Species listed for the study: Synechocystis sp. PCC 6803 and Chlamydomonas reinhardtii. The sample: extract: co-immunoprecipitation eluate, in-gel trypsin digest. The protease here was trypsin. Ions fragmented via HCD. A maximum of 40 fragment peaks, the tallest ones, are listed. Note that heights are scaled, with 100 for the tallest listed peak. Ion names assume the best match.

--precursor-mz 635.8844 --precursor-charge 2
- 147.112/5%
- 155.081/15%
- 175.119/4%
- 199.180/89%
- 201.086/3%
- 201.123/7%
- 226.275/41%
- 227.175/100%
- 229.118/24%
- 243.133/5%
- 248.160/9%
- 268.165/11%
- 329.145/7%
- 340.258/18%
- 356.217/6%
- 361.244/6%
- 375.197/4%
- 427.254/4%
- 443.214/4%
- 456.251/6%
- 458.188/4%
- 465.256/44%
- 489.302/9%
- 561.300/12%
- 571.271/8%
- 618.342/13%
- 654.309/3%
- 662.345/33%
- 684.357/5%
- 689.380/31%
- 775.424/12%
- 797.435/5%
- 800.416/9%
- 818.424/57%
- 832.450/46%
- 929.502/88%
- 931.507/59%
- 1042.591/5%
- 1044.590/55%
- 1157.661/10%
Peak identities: y1 +K = 147.112, y2 +T = 248.160, y3 +L = 361.244, y4 +Q = 489.302, y5 +E = 618.342, y6 +A = 689.380, y7 +E = 818.424, y8 +L = 931.507, y9 +L = 1044.590, b2 +IL = 227.175, b3 +L = 340.258, y7-18 = 800.416, a2 = 199.180, EA internal = 201.086, LE internal = 243.133, AEQ internal = 329.145, LLE internal = 356.217, LLEA internal = 427.254, LEAE internal = 443.214, EAEQ internal = 458.188
ID: ILLLEAEQLTK (confidence 0.99)
Formula: C58H103N13O18
Theoretical neutral mass: 1269.7544 Da
Error: -0.1 ppm
Matched intensity: 56%
Cleavages seen: 9 of 10
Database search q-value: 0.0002
From protein: DNA-directed RNA polymerase subunit beta'' (rpoC2, Q7PCJ6)
Residues: 173-183